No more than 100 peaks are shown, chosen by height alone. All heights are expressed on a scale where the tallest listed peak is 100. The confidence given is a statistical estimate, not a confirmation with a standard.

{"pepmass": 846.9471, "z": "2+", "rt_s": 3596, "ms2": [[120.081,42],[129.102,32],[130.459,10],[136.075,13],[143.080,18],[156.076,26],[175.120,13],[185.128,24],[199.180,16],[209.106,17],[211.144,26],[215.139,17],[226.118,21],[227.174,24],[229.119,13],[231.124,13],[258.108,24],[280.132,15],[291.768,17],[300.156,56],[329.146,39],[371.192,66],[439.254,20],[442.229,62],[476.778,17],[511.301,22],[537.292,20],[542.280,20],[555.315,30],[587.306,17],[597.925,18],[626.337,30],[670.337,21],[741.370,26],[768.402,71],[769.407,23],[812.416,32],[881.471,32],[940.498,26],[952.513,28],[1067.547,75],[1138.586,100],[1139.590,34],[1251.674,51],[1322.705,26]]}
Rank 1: AALDALADAIAADINKH (confident)
Mods: none | Theoretical neutral mass: 1691.8842 Da | Precursor mass error: -2.7 ppm | Share of listed intensity explained: 66% | Bond coverage: 11 of 16 | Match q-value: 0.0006 | Species: Pseudoramibacter alactolyticus | Stretches of unproven order: L3-D4, I14-K16
Peak labels: 143.080 b2, 156.076 y1, 185.128 internal AL, 229.119 internal LD, 258.108 internal ADA, 300.156 internal ALD, 371.192 b4, 442.229 b5, 511.301 y4, 537.292 b6-H2O, 555.315 b6, 626.337 y5, 741.370 b8, 768.402 y7, 769.407 y7 iso1, 812.416 b9, 881.471 y8, 952.513 y9, 1067.547 y10, 1138.586 y11, 1139.590 y11 iso1, 1251.674 y12, 1322.705 y13

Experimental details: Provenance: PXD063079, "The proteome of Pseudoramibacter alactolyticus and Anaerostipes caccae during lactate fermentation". Species listed for the study: Anaerostipes caccae and Pseudoramibacter alactolyticus. Sample details: material: cells; time: mid-exponential phase. Protein digestion was performed with trypsin. Instrument = Q Exactive; fragmentation = HCD.